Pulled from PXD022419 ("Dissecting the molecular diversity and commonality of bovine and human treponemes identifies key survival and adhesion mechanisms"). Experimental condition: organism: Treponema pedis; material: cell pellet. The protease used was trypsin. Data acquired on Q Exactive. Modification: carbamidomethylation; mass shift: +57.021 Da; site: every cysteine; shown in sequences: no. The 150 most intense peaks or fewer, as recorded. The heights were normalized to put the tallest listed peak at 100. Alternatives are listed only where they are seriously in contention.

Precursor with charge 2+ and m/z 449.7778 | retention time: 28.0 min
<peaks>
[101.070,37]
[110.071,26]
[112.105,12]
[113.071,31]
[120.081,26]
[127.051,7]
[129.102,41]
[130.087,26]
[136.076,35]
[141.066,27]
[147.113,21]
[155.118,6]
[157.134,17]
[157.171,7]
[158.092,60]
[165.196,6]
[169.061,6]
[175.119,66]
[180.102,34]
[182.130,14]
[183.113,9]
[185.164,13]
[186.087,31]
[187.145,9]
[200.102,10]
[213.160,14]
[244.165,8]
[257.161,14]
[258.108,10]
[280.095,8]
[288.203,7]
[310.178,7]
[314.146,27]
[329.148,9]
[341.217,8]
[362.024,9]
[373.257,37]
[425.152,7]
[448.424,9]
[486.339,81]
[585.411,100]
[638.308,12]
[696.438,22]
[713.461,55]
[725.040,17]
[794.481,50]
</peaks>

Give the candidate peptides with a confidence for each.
{"NAQVIVVR": "99%"}

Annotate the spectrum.
immonium Q 101.070; a2 158.092; b2-NH3 169.061; y1 175.119; internal VI-CO 185.164; b2 186.087; internal AQ 200.102; internal VI 213.160; y2-NH3 257.161; b3 314.146; internal QVI 341.217; y3 373.257; y4 486.339; y5 585.411; y6-NH3 696.438; y6 713.461

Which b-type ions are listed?
b2 and b3.

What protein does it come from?
Amino acid ABC transporter amino acid-binding protein (TPE_0548, S6A815, Treponema pedis), residues 128 to 135.

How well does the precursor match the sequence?
Using the theoretical m/z of 449.7771, one obtains an error of +1.6 ppm.